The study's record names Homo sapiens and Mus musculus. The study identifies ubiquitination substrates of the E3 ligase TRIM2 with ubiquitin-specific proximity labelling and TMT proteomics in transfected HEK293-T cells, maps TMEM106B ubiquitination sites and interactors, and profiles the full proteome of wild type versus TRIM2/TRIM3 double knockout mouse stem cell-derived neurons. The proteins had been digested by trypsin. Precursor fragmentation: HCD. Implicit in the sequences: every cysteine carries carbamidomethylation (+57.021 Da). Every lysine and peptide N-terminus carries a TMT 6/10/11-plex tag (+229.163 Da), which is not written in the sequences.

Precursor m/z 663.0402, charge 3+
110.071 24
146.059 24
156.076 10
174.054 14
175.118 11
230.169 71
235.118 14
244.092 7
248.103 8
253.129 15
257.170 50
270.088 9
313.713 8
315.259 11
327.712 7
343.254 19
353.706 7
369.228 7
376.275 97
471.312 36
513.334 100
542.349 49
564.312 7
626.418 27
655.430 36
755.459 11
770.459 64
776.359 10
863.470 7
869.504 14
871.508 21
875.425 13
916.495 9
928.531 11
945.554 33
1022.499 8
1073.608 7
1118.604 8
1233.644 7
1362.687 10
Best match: LQALDTGW(kyn)NELHK (confidence 90%)
Calculated monoisotopic mass: 1986.0940 Da
Precursor mass error: +2.4 ppm
Intensity explained: 75%
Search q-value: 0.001
Observed mass: 1986.099 Da
Annotated peaks:
110.071 24 imm. H
146.059 24 ?
156.076 10 ?
174.054 14 ?
175.118 11 ?
230.169 71 tag ion
235.118 14 ?
244.092 7 NE internal
248.103 8 GW(kyn) internal
253.129 15 ?
257.170 50 y2^2+
270.088 9 ?
313.713 8 y3^2+
315.259 11 a1
327.712 7 ?
343.254 19 b1
353.706 7 ?
369.228 7 y4-H2O^2+
376.275 97 y1
471.312 36 b2
513.334 100 y2
542.349 49 b3
564.312 7 ?
626.418 27 y3
655.430 36 b4
755.459 11 y4
770.459 64 b5
776.359 10 ?
863.470 7 ?
869.504 14 y5
871.508 21 b6
875.425 13 ?
916.495 9 ?
928.531 11 b7
945.554 33 ?
1022.499 8 ?
1073.608 7 ?
1118.604 8 b8
1233.644 7 ?
1362.687 10 ?